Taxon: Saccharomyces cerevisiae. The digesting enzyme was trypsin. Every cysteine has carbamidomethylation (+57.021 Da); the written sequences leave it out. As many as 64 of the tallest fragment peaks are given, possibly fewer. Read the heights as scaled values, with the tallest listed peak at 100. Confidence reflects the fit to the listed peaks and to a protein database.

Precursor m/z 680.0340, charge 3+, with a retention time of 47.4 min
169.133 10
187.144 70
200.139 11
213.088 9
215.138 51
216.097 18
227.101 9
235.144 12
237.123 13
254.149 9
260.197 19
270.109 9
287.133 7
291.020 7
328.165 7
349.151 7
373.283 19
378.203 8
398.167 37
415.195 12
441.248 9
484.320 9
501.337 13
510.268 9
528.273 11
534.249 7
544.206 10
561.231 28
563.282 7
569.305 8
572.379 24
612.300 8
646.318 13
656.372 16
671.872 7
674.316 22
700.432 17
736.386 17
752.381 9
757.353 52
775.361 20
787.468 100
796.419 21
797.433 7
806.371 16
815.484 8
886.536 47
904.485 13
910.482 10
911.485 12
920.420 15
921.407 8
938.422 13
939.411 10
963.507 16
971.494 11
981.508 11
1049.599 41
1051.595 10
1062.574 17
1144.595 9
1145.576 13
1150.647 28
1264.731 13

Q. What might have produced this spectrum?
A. LTPDGQYLTYVSQAQLLK
Estimated probability: 99%

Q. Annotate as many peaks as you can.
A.
187.144,y3^2
213.088,int(PD)
215.138,b2
216.097,int(SQ)
260.197,y2
270.109,int(PDG)
287.133,int(SQA)
349.151,int(GQY)
373.283,y3
378.203,int(YLT)
398.167,int(PDGQ)
415.195,int(SQAQ)
441.248,int(QAQL)
484.320,y4-NH3
501.337,y4
561.231,int(PDGQY)
572.379,y5
612.300,b6
674.316,int(PDGQYL)
700.432,y6
757.353,b7-H2O
775.361,b7
787.468,y7
797.433,y14-H2O^2
886.536,y8
971.494,b9-H2O
1049.599,y9
1150.647,y10

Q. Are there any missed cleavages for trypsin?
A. None were missed.

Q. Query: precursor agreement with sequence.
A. +0.9 ppm, based on a calculated m/z of 680.0334.